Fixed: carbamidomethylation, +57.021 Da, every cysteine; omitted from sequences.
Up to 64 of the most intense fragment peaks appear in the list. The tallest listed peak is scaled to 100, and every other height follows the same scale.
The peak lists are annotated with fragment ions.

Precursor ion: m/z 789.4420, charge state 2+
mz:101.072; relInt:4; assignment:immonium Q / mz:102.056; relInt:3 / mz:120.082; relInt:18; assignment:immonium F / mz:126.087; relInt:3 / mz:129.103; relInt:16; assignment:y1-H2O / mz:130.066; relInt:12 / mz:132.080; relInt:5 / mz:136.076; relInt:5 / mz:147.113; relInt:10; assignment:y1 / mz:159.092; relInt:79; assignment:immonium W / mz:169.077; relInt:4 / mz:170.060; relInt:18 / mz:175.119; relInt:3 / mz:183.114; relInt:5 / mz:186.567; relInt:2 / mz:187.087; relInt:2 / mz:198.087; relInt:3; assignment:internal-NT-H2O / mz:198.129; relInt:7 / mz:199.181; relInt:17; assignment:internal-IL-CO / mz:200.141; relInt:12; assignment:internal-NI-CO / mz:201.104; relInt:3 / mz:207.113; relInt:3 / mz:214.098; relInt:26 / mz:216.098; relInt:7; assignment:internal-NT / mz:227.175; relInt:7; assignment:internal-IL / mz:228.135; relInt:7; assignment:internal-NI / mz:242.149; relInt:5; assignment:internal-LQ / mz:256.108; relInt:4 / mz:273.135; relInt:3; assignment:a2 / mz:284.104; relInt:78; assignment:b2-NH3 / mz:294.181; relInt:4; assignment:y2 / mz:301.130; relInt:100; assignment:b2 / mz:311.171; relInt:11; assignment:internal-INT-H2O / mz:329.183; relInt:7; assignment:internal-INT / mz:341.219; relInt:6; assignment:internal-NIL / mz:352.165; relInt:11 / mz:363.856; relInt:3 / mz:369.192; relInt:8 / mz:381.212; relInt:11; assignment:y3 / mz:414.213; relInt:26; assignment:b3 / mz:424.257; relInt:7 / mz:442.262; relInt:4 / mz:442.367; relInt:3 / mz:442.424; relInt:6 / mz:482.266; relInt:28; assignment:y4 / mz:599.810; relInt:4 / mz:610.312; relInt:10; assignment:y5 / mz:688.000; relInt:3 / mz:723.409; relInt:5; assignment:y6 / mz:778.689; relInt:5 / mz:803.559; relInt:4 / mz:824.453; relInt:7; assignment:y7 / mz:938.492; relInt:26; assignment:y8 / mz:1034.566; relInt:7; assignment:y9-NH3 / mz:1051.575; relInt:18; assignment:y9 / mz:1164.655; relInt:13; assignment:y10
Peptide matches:
1. WNILINTLQTSFK (confidence 0.99)
Modifications: none; Monoisotopic mass: 1576.8613 Da; Mass error: +5.1 ppm; Explained intensity: 77%; Measured neutral mass: 1576.869 Da; Residues the ladder does not order: W1-N2

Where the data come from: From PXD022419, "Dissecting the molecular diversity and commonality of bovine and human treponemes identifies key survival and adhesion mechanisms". The proteins underwent trypsin digestion. Instrument of acquisition: Q Exactive.